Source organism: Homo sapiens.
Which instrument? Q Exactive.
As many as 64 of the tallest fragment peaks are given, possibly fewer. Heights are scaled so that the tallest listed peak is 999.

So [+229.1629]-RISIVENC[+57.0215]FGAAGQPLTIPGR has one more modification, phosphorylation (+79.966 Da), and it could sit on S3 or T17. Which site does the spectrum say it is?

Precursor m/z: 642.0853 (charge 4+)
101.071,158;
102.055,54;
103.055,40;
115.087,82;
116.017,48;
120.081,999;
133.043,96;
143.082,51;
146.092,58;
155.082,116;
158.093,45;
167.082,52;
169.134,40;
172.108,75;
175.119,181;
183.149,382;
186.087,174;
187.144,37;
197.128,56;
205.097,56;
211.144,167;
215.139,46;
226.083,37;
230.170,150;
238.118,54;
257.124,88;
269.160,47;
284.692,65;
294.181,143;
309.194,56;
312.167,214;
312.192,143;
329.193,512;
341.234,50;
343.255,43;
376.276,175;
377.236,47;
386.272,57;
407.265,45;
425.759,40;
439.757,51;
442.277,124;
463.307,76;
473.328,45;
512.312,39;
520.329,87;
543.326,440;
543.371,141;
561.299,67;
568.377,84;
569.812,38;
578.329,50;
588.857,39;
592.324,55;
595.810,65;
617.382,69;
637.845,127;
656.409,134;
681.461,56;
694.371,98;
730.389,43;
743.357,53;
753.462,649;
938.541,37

On the basis of y5+ at 543.326, y6+ at 656.409 and y7+ at 753.462, the site that fits is S3, not T17. The peptide is [+229.1629]-RIS[+79.9663]IVENC[+57.0215]FGAAGQPLTIPGR, with the modification on S3.

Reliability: 99%
Annotated peaks: 101.071 is imm Q; 102.055 is imm E; 115.087 is AA-CO internal; 120.081 is imm F; 133.043 is imm C(cam); 143.082 is AA internal; 155.082 is PG internal; 158.093 is y1-NH3+; 175.119 is y1+; 183.149 is PL-CO internal; 186.087 is GQ internal; 187.144 is LT-CO internal; 197.128 is LT-H2O internal; 205.097 is FG internal; 211.144 is PL internal; 215.139 is LT internal; 230.170 is tag ion; 257.124 is AGQ internal; 284.692 is b3-H3PO4++; 294.181 is PLT-H2O internal; 312.167 is y3-NH3+; 312.192 is PLT internal; 329.193 is y3+; 341.234 is b4-H3PO4++; 377.236 is y7++; 386.272 is b1+; 439.757 is b5++; 442.277 is y4+; 512.312 is b7-H3PO4++; 543.326 is y5+; 561.299 is b7++; 568.377 is b3-H3PO4+; 592.324 is b8-H3PO4++; 656.409 is y6+; 681.461 is b4-H3PO4+; 694.371 is b10-H3PO4++; 743.357 is b10++; 753.462 is y7+; 938.541 is y9+